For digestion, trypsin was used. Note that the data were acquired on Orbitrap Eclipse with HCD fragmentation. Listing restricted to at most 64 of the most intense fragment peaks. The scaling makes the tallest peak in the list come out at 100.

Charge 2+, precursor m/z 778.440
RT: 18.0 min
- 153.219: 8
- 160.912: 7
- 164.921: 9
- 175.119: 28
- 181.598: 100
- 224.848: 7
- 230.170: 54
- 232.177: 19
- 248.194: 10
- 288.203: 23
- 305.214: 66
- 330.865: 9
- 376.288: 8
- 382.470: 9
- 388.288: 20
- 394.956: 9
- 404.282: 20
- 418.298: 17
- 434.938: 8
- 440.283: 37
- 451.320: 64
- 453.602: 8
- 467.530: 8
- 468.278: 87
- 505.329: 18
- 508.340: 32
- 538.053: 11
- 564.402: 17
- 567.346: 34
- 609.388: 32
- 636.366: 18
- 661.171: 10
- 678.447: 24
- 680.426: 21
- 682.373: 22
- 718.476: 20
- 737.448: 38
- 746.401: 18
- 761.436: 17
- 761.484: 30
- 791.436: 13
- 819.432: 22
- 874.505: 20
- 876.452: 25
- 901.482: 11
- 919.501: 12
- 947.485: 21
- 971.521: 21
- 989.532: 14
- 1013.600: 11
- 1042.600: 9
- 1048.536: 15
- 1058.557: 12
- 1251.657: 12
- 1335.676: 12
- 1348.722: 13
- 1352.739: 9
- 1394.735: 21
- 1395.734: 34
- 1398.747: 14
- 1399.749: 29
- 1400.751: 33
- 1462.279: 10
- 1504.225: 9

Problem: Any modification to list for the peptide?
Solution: Yes. To report: a TMTpro tag on the N-terminus, formylation on S3 and a TMTpro tag on K9.

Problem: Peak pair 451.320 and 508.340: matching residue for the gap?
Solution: Observed 57.020, residue mass 57.021, matched to glycine (G).

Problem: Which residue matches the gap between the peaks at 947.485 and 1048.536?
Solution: The spacing comes out at 101.051. That corresponds to threonine (T), residue mass 101.048.

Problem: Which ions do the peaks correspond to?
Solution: y1+ at 451.320, y2+ at 508.340, y3+ at 609.388, y4+ at 680.426, y5+ at 737.448, y6+ at 874.505, y7+ at 989.532, b1+ at 468.278, b2+ at 567.346, b3+ at 682.373, b4+ at 819.432, b5+ at 876.452, b6+ at 947.485, b7+ at 1048.536, y7-H2O+ at 971.521, a1+ at 440.283, a4+ at 791.436, a6+ at 919.501, whole tag at 305.214

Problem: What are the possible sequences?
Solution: (+304.21)-YVS(+27.99)HGATGK(+304.21)
Confidence: 0.90